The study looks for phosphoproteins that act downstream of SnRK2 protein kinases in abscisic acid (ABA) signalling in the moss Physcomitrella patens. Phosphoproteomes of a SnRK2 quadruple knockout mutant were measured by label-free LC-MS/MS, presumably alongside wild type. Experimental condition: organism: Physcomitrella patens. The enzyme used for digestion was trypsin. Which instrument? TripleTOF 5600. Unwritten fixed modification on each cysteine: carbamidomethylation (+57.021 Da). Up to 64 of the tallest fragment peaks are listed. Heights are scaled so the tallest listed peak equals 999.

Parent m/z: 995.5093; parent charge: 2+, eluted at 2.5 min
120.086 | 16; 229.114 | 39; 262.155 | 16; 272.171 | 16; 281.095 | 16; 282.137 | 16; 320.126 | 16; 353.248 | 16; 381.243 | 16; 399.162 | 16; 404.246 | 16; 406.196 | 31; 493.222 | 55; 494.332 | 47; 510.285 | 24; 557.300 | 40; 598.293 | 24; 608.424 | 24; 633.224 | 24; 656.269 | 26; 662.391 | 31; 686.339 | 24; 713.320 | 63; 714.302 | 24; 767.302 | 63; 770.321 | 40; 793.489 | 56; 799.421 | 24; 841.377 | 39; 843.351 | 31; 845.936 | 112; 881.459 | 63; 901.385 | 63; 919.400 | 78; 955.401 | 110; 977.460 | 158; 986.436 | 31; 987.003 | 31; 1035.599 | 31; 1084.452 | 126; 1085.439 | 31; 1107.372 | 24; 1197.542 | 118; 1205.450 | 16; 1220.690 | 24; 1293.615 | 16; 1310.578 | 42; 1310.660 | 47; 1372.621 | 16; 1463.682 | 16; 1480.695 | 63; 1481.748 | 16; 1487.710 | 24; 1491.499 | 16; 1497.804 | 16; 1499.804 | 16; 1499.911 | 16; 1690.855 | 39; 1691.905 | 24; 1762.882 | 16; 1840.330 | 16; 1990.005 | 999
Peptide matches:
1. EVAPLGLLIENAGGYSSDGK, probability 99%
Mods: none
Elemental formula: C87H140N22O31
Explained intensity: 65%
Peptide ends: one end was not made by the enzyme
Stretches of unproven order: E1-V2, P4-L5, G6-L8, G14-Y15, S17-K20
Assignments: 406.196 -> y4, 493.222 -> y5, 713.320 -> y7, 770.321 -> y8, 841.377 -> y9, 955.401 -> y10, 1084.452 -> y11, 1197.542 -> y12, 1690.855 -> y17, 845.936 -> y17(2+), 881.459 -> y18(2+), 229.114 -> b2, 510.285 -> b5, 793.489 -> b8, 1035.599 -> b10, 1220.690 -> b12, 1497.804 -> b15, 1293.615 -> y13-NH3, 1463.682 -> y15-NH3, 662.391 -> b7-H2O, 987.003 -> p-NH3(2+), 1990.005 -> p, 494.332 -> int(PLGLL)